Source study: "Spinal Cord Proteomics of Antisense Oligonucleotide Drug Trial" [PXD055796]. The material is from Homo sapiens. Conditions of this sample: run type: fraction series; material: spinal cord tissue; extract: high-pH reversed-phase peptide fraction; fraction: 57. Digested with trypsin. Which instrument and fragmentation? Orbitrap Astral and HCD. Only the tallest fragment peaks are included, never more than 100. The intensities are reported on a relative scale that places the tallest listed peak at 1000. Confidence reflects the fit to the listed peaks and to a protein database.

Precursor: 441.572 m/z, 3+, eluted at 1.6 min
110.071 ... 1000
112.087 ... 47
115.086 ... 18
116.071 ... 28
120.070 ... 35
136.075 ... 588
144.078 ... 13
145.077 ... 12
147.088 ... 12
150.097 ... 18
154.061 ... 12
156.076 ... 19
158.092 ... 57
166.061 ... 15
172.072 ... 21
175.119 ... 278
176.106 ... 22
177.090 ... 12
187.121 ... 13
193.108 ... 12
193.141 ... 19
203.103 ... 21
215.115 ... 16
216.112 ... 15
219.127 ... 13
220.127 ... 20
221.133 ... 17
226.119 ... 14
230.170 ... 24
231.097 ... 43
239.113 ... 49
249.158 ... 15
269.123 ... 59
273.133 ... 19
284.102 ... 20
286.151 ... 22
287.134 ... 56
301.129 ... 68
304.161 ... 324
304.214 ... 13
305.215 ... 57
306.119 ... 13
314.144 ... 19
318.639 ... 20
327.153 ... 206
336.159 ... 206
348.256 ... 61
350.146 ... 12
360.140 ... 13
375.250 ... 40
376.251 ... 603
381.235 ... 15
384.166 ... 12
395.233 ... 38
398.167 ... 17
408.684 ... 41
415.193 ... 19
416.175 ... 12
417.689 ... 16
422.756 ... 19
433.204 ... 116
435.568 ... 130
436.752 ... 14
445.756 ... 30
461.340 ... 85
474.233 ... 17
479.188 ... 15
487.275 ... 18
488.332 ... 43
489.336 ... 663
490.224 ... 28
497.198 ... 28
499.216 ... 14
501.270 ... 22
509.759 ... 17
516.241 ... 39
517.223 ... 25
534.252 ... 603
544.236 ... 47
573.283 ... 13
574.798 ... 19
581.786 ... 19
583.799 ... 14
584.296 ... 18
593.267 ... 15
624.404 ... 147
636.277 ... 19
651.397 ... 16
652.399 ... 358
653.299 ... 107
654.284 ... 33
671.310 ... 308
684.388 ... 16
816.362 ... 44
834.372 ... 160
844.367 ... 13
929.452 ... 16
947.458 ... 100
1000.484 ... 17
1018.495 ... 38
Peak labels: {"175.119": "y1+ +R", "304.161": "y2+ +E", "433.204": "y3+ +E", "534.252": "y4+ +T", "671.310": "y5+ +H", "336.159": "y5++", "834.372": "y6+ +Y", "417.689": "y6++", "947.458": "y7+ +L", "474.233": "y7++", "376.251": "b1+ +(+304.21)-A", "489.336": "b2+ +L", "652.399": "b3+ +Y", "395.233": "b4++ +H", "445.756": "b5++ +T", "574.798": "b7++ +EE", "158.092": "y1-NH3+", "286.151": "y2-H2O+", "287.134": "y2-NH3+", "415.193": "y3-H2O+", "416.175": "y3-NH3+", "516.241": "y4-H2O+", "517.223": "y4-NH3+", "653.299": "y5-H2O+", "654.284": "y5-NH3+", "327.153": "y5-H2O++", "816.362": "y6-H2O+", "408.684": "y6-H2O++", "929.452": "y7-H2O+", "436.752": "b5-H2O++", "501.270": "b6-H2O++", "348.256": "a1+", "461.340": "a2+", "624.404": "a3+", "435.568": "p-H2O+++", "203.103": "int TE-CO", "231.097": "int TE", "239.113": "int HT", "273.133": "int YH-CO", "301.129": "int YH", "360.140": "int TEE", "497.198": "int HTEE", "110.071": "Imm-H", "112.087": "Imm-R-NH3", "136.075": "Imm-Y", "305.215": "cleaved tag"}
Plausible peptides: {"(+304.21)-ALYHTEER": "high"}
Mods: a TMTpro tag on the N-terminus | Chemical formula: C52[13C]7H92N14[15N]2O18 | Explained intensity: 87% | Bond coverage: 7 of 7 | From protein: Inorganic pyrophosphatase 2, mitochondrial (PPA2, Q9H2U2) | Residues: 33-40 | Taxon: Homo sapiens | Order not shown by the fragments: none